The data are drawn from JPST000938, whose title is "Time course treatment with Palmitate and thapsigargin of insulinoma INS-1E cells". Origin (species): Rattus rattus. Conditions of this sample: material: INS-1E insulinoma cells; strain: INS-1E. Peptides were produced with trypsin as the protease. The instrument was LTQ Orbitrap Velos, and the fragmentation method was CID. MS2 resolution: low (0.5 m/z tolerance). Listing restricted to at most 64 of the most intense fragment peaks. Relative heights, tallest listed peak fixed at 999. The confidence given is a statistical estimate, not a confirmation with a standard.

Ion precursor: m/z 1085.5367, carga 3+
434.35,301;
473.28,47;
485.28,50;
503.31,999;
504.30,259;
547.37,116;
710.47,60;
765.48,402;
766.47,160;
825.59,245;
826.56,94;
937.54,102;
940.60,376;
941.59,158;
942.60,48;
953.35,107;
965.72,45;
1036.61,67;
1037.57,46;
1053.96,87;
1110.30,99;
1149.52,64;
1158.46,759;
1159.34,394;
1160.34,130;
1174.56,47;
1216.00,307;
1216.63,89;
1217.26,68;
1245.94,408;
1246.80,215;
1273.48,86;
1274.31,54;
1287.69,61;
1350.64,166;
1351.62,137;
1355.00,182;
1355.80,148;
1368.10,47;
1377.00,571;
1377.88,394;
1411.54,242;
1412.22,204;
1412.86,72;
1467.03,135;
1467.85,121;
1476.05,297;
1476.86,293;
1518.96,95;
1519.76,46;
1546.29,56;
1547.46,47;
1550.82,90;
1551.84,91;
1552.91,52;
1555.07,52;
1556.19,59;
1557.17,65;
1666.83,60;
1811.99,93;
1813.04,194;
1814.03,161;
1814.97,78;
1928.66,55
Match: (+304.21)-EIYDDSFIRPVTFW(+31.99)IVGDFDSPSGR
Probability correct: 0.85
Not ruled out: something else (0.15)
PTMs: an iTRAQ 8-plex tag on the N-terminus and dioxidation on W14
Molecular formula: C142[13C]7H216N35[15N]O46
Monoisotopic mass: 3253.5875 Da
Mass error: +0.2 ppm
Bonds covered: 13 of 24
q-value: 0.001
Order taken from the database: S6-F7, P10-W14, G17-D18, F19-D20, S21-R25
Identified fragments: b1 (434.35), y5-H2O (485.28), y5 (503.31), y5 isotope (504.30), b2 (547.37), b3 (710.47), y7 (765.48), y7 isotope (766.47), b4 (825.59), b4 isotope (826.56), y9 (937.54), b5 (940.60), b5 isotope (941.59), y10 (1036.61), y10 isotope (1037.57), b14(2+) (1053.96), b15(2+) (1110.30), y20(2+) (1158.46), b7 (1174.56), y21(2+) (1216.00), b18(2+) (1245.94), y22(2+) (1273.48), b8 (1287.69), y23(2+) (1355.00), b20(2+) (1377.00), y24(2+) or b21-H2O(2+) (1411.54), y16 (1811.99)